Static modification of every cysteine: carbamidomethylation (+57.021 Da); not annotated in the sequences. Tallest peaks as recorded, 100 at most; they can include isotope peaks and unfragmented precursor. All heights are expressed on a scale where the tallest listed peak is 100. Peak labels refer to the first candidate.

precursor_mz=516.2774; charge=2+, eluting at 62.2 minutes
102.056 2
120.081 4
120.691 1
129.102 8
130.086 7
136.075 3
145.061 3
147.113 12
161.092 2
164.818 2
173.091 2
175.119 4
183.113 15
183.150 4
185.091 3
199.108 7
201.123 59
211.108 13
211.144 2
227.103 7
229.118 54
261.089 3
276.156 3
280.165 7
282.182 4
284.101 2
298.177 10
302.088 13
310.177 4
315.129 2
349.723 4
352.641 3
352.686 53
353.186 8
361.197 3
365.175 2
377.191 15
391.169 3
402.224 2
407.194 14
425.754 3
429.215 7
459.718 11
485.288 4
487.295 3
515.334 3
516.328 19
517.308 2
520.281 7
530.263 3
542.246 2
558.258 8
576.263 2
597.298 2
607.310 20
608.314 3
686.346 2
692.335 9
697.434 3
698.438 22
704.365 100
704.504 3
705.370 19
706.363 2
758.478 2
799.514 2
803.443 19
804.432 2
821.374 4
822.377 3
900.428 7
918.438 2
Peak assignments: y1 = 147.113 | y2 = 276.156 | y3 = 407.194 | y4 = 520.281 | y5 = 607.310 | y6 = 704.365 | y6++ = 352.686 | y7 = 803.443 | y7++ = 402.224 | b2 = 229.118 | y1-H2O = 129.102 | y1-NH3 = 130.086 | y6-H2O = 686.346 | b2-H2O = 211.108 | b3-H2O = 310.177 | a1 = 102.056 | a2 = 201.123 | internal-PS = 185.091 | internal-ME = 261.089 | internal-PSI-H2O = 280.165 | internal-PSI = 298.177 | internal-PSIM = 429.215 | internal-PSIME = 558.258 | y6++ 13C = 353.186 | y5 13C = 608.314 | y6 13C = 705.370
Rank 1: EVVPSIMEK, probability 0.99
PTMs: none; Formula: C45H78N10O15S; Theoretical neutral mass: 1030.5369 Da; Share of listed intensity explained: 67%; Backbone bonds with an ion: 7 of 8; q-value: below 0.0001; From protein: Large ribosomal subunit protein uL5 (rplE, A0A3S6QMI5); Species: Liquorilactobacillus hordei

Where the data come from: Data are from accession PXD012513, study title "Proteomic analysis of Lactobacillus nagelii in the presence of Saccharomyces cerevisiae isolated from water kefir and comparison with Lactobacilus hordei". Sample conditions: organism: Liquorilactobacillus hordei; strain: TMW 1.1822; material: whole culture cells; treatment: none (single culture); time: 10 hour; medium: water kefir medium. enzyme=trypsin. The fragmentation method was HCD, and the measurements were made on Q Exactive HF.